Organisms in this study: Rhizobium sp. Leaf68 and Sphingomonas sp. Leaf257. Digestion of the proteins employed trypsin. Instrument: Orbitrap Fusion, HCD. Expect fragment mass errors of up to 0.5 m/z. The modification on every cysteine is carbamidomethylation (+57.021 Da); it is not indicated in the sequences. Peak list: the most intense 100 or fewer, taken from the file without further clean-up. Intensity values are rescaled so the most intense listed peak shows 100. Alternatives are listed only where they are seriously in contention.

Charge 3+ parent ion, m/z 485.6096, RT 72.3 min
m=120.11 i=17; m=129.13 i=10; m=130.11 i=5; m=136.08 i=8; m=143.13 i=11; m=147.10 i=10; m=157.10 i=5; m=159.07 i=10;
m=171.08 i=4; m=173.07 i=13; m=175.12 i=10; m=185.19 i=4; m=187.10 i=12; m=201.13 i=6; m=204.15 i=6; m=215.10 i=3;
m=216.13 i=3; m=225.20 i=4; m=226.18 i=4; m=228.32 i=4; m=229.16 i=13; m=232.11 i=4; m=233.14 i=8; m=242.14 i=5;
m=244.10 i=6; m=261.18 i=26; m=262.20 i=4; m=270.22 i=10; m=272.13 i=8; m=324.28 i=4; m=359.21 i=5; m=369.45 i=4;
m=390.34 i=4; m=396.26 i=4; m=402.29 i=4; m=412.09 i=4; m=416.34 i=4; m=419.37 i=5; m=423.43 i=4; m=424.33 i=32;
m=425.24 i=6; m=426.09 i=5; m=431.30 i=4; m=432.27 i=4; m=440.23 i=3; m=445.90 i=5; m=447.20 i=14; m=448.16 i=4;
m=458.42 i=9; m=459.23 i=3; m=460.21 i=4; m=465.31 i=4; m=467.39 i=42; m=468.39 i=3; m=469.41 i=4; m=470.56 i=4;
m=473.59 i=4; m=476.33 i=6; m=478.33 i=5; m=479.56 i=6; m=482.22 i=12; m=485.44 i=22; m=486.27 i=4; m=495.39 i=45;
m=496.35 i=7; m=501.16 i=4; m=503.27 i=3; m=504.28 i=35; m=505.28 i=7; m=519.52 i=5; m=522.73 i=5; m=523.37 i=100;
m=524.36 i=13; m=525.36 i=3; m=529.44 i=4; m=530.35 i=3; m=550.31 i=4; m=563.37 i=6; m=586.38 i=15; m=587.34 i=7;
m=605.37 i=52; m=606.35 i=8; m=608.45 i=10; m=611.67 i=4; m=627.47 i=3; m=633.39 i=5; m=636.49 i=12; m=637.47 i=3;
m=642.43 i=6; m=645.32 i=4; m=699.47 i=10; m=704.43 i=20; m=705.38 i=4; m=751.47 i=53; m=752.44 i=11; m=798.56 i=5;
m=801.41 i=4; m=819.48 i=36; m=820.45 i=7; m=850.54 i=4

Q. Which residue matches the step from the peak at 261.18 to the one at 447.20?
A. The residue matching the gap of 186.02 is tryptophan (W), residue mass 186.08.

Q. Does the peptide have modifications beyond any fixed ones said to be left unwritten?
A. Modifications to report: none.

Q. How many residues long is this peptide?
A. Peptide length = 14 residues.

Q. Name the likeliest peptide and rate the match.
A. RIPGVIDVTGWGGK
Conf.: 0.99

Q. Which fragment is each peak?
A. b5 = 523.37, b7 = 751.47, y6 = 605.37, a5 = 495.39, y8 = 819.48, y5 = 504.28, b4 = 424.33, y3 = 261.18, y7 = 704.43, y4 = 447.20, b5 isotope = 524.36, y2-17 = 187.10, b6 = 636.49, b7 isotope = 752.44, b2 = 270.22, Imm-W = 159.07, y1 = 147.10, a1 or y1-18 = 129.13, a6 = 608.45, y6 isotope = 606.35, y8 isotope = 820.45, y5 isotope = 505.28, y2 = 204.15, b4 isotope = 425.24, b8 = 850.54, y7 isotope = 705.38, y4 isotope = 448.16, b6 isotope = 637.47

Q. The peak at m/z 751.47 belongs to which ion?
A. The identity of the m/z 751.47 peak is b7: the first 7 residues (RIPGVID), charge 1+.

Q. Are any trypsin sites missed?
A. It contains 1, located after R1.

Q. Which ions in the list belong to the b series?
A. b2, b4, b5, b6, b7 and b8.

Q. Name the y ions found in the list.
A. y1, y2, y3, y4, y5, y6, y7 and y8.